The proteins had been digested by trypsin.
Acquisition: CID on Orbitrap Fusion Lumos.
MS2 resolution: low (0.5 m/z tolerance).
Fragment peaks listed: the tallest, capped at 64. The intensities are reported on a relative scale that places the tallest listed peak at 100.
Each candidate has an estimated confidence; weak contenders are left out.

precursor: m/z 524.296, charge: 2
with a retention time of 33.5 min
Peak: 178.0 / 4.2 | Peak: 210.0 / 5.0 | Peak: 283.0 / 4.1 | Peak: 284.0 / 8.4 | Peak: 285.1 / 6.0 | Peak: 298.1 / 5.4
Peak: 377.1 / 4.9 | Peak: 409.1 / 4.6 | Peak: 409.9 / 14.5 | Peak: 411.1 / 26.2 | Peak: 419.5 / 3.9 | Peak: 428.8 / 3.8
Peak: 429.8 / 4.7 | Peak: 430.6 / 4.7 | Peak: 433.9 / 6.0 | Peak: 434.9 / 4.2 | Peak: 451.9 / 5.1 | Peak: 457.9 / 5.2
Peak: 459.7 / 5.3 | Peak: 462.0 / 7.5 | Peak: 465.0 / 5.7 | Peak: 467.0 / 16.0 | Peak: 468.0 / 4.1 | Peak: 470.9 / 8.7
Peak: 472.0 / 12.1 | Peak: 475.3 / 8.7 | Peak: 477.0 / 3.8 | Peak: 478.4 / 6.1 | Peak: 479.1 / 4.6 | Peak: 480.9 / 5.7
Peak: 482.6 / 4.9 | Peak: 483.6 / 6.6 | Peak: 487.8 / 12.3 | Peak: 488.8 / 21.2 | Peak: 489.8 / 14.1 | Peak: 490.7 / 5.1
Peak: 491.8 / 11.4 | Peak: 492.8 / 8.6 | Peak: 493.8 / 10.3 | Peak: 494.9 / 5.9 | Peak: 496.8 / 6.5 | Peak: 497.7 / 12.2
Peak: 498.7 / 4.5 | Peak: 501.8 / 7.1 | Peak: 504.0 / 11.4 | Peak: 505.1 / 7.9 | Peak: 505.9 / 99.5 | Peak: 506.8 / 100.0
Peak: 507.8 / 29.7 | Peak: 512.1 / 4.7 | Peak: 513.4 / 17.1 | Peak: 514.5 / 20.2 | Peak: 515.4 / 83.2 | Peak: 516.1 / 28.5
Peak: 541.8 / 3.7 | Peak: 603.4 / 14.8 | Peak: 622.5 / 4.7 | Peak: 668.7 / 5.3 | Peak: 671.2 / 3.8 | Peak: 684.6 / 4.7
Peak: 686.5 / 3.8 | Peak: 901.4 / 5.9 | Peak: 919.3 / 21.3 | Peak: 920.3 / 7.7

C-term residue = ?
Lysine (K).

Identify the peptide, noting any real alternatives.
KGC[+57.0215]VILTEK
Posterior probability: 95%
Lower-ranked matches: nothing close

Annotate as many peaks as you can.
377.1: y3 +TEK, 603.4: y5 +IL, 919.3: y8 +GC[+57.0215]V, 671.2: b6, 515.4: p-H2O 2+, 920.3: y8 M+1

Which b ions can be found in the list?
b6.